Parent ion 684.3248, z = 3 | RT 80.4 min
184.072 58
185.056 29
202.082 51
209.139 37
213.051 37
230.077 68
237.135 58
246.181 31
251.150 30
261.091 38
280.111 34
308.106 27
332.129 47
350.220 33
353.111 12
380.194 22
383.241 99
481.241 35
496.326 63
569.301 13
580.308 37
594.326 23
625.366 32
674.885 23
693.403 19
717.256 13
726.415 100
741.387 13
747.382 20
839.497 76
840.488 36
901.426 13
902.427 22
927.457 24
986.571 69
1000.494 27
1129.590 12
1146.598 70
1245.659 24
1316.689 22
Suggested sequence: NDTGSMEAVC[Carbamidomethyl]FLTELHVK, probability 99%
Molecular formula: C87H139N23O30S2
Mass error: +1.3 ppm
Matched intensity: 73%
Cleavage: one end was not made by the enzyme
Residues whose order the peaks leave open: N1-D2, T3-A8, V17-K18
Peak identities: 202.082 (a2); 209.139 (HV-28 internal); 213.051 (b2-17); 230.077 (b2); 237.135 (HV internal); 246.181 (y2); 251.150 (LH internal); 261.091 (ME internal); 280.111 (C[Carbamidomethyl]F-28 internal); 308.106 (C[Carbamidomethyl]F internal); 332.129 (MEA internal); 350.220 (LHV internal); 380.194 (ELH internal); 383.241 (y3); 481.241 (TELH internal); 496.326 (y4); 625.366 (y5); 717.256 (b7-18); 726.415 (y6); 839.497 (y7); 986.571 (y8); 1146.598 (y9); 1245.659 (y10)

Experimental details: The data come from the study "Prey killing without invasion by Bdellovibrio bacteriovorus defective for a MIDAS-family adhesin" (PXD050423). Conditions of this sample: organism: Escherichia coli prey with Bdellovibrio bacteriovorus predator; strain: B. bacteriovorus HD100 Δbd0875 on E. coli S17-1; material: empty bdelloplasts enriched by Percoll gradient; genotype: predator deletion of bd0875 (MIDAS adhesin). Digested with trypsin. Spectra were acquired by HCD fragmentation; the instrument was Q Exactive.